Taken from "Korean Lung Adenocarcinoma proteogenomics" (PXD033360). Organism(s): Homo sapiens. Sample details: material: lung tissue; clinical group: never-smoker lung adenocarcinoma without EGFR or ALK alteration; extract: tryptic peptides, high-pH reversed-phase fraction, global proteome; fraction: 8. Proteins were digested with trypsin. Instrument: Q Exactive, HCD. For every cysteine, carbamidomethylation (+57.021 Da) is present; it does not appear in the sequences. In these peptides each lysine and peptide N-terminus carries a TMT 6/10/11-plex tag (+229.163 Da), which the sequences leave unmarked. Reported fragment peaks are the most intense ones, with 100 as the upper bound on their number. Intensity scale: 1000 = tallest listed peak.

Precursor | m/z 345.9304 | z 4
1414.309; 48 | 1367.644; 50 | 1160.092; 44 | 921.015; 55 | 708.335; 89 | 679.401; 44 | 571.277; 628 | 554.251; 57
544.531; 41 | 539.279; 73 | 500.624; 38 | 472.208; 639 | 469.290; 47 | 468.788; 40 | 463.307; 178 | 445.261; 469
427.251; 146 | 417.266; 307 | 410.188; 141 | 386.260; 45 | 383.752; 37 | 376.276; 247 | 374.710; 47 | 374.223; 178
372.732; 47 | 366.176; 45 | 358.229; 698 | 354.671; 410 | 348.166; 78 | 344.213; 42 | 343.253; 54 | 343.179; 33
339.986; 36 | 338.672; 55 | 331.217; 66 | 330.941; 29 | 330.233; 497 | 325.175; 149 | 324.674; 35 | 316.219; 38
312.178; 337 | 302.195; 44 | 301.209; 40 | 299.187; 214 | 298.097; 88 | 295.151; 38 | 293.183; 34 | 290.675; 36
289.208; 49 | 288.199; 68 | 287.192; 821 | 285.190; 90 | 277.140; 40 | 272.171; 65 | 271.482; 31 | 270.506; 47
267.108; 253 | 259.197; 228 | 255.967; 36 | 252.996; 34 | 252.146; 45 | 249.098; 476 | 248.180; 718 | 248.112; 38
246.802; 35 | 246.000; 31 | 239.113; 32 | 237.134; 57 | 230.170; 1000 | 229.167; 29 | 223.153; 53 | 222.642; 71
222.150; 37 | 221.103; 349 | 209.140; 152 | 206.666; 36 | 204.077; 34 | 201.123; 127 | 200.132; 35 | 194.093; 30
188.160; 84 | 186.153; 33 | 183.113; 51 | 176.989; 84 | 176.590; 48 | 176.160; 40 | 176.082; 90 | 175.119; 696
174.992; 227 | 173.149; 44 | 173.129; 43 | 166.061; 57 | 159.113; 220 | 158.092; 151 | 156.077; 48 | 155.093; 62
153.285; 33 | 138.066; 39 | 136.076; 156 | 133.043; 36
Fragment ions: y1 175.119, y2 312.178, y3 472.208, y4 571.277, y5 708.335, y5²⁺ 354.671, b1 287.192, b2 358.229, b3 445.261, y1-NH3 158.092, y2-NH3 295.151, y4-NH3 554.251, y6-H2O²⁺ 410.188, b3-H2O 427.251, a1 259.197, a2 330.233, a3 417.266, int. HV-CO 209.140, int. HV 237.134, int. EH-CO 239.113, int. EH-H2O 249.098, int. EH 267.108, int. CH 298.097, int. VEH-H2O 348.166, int. VEH 366.176, C(cam) immonium 133.043, tag ion 230.170
Top hit: GASVEHVCHR - 99%
Error: -0.4 ppm; Explained intensity: 60%; Cleavages seen: 8 of 9; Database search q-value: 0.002; Organism: Homo sapiens; Neutral mass: 1379.692 Da